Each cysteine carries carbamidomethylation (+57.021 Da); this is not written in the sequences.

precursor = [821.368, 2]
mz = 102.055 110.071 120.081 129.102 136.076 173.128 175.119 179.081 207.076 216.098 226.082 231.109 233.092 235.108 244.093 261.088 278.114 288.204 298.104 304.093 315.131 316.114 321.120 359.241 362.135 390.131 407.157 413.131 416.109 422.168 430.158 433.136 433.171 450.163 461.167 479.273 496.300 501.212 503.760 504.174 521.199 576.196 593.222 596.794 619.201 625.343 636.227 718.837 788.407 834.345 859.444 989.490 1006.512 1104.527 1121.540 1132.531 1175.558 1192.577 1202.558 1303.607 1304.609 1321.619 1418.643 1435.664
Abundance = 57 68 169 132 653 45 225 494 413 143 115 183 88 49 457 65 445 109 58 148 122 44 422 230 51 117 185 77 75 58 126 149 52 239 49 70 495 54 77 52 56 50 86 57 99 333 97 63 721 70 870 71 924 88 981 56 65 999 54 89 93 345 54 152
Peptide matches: {"(+42.01)-YN(+0.98)EADFAYEHALR": "strong, 90%"}
Mods: acetylation on the N-terminus and deamidation on N2; Cleavages seen: 11 of 12; Stretches of unproven order: Y1-N2
Assigned peaks: 175.119 y1; 288.204 y2; 359.241 y3; 496.300 y4; 625.343 y5; 788.407 y6; 859.444 y7; 1006.512 y8; 503.760 y8^2+; 1121.540 y9; 1192.577 y10; 596.794 y10^2+; 1321.619 y11; 479.273 y4-17; 989.490 y8-17; 1175.558 y10-17; 1303.607 y11-18; 1418.643 y12-18; 235.108 internal-AY; 298.104 internal-N(+0.98)EA-18; 316.114 internal-N(+0.98)EA; 501.212 internal-AYEH; 102.055 immonium E; 110.071 immonium H; 120.081 immonium F; 136.076 immonium Y; 1304.609 y11-18 M+1

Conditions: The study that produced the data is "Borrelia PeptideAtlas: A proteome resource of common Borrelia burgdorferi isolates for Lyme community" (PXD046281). The specimen is from Borreliella burgdorferi. Recorded for this sample: run type: fraction series; strain: B31-5A4; extract: total proteome, high pH reversed-phase fractionation; fraction: fraction 11.